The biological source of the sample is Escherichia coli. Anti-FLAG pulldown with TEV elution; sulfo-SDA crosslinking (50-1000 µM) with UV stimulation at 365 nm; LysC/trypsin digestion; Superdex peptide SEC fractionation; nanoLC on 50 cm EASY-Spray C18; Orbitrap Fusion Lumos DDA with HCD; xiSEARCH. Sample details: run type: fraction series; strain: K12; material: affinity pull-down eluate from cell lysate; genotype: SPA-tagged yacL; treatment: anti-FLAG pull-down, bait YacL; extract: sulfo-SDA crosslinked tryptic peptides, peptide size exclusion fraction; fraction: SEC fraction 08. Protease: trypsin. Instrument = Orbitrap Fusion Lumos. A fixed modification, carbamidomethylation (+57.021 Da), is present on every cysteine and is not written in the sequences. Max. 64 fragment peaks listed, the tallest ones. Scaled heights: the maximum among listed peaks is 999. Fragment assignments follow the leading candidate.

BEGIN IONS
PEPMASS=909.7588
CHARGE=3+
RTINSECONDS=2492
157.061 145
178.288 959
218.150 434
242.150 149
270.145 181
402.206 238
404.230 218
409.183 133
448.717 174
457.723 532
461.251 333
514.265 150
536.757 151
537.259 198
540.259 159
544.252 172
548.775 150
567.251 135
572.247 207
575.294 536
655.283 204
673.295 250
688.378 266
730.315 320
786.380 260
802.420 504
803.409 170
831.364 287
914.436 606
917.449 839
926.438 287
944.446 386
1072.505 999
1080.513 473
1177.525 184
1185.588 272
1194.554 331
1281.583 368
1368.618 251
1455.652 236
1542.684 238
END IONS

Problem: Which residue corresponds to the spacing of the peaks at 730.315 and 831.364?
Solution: The spacing of 101.049 matches threonine (T), whose residue mass is 101.048.

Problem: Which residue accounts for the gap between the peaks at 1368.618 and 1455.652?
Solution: Gap of 87.034 observed, consistent with residue mass 87.032 for serine (S).

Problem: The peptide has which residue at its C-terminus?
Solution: That is lysine (K).

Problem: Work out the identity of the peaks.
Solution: 218.150 y(2)+, 404.230 y(3)+, 461.251 y(4)+, 575.294 y(5)+, 688.378 y(6)+, 802.420 y(7)+, 917.449 y(8)+, 1080.513 y(9)+, 1194.554 y(10)+, 1281.583 y(11)+, 1368.618 y(12)+, 1455.652 y(13)+, 1542.684 y(14)+, 567.251 b(6)+, 730.315 b(7)+, 831.364 b(8)+, 944.446 b(9)+, 1072.505 b(10)+, 536.757 b(10)++, 1185.588 b(11)+, 1177.525 y(10)-NH3+, 926.438 b(9)-H2O+, 242.150 int(LQ), 409.183 int(PSSH), 572.247 int(PSSHY), 673.295 int(PSSHYT), 537.259 b(10)++ isotope

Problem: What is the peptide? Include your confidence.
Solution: SAPSSHYTLQLSSSSNYDNLNGWAK
Match confidence: very strong, 99%

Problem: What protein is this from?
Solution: Cell division protein DamX (damX, Q8X826), residues 342 to 366.

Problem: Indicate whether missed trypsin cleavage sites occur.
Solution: Missed cleavages: none.